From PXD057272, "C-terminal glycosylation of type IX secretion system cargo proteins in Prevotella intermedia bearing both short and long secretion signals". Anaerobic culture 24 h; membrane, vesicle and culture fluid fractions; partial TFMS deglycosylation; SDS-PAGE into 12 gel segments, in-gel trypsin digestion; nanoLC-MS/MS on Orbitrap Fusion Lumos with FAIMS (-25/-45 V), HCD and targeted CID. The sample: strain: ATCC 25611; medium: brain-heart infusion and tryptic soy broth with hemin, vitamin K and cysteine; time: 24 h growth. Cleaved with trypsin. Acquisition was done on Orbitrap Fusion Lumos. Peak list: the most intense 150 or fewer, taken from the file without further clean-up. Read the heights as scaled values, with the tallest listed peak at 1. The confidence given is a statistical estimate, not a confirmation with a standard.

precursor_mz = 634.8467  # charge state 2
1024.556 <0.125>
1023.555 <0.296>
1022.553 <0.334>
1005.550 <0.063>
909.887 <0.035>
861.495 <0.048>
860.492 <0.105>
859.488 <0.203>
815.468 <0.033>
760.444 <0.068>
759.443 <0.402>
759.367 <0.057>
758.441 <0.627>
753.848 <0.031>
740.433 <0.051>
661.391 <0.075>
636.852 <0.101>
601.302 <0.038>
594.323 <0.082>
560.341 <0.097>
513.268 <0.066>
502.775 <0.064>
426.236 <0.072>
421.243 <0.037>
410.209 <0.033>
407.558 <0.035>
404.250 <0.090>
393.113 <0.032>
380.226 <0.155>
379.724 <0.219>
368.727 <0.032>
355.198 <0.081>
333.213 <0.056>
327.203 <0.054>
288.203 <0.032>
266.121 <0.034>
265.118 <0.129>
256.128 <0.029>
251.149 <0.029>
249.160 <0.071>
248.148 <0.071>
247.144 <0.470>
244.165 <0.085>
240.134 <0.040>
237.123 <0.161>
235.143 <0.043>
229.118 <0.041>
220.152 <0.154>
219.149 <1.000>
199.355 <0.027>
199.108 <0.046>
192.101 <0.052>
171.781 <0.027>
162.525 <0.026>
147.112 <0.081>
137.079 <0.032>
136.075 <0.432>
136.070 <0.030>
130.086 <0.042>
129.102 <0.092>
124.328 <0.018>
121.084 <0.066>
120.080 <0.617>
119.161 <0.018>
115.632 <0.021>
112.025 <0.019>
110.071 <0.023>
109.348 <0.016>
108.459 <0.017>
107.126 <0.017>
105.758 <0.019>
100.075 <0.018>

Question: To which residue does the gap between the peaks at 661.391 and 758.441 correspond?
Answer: With a residue mass of 97.053, proline (P) matches the gap of 97.050.

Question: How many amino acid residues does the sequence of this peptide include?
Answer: Its length is 12 residues.

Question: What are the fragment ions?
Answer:
mz,ion
120.080,Imm-F
121.084,Imm-F+i
129.102,y1-H2O
130.086,y1-NH3
136.075,Imm-Y
137.079,Imm-Y+i
147.112,y1
199.108,internal TP
219.149,a2
220.152,a2+i
237.123,internal YT-CO
247.144,b2
248.148,b2+i
256.128,internal PTG
265.118,internal YT
266.121,internal YT+i
333.213,y3
355.198,internal PTGV
379.724,y8²⁺
380.226,y8²⁺+i
404.250,y4
410.209,b3
421.243,y9-H2O²⁺
426.236,internal PTGVA
502.775,y10-H2O²⁺
513.268,internal PTGVAS
560.341,y6
661.391,y7
740.433,y8-H2O
758.441,y8
759.443,y8+i
760.444,y8+2i
859.488,y9
860.492,y9+i
861.495,y9+2i
1022.553,y10
1023.555,y10+i
1024.556,y10+2i

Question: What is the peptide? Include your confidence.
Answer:
1. FVYTPTGVASVK (99%)

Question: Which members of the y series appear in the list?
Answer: y1, y3, y4, y6, y7, y8, y9 and y10.

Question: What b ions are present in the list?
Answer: b2 and b3.

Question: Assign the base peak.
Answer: mz=219.149; ion=a2; description=the first 2 residues (FV), charge 1+, minus CO

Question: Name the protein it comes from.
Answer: Lipocalin-like domain-containing protein (CTM58_08625, A0A2M8TVZ6), residues 170 to 181.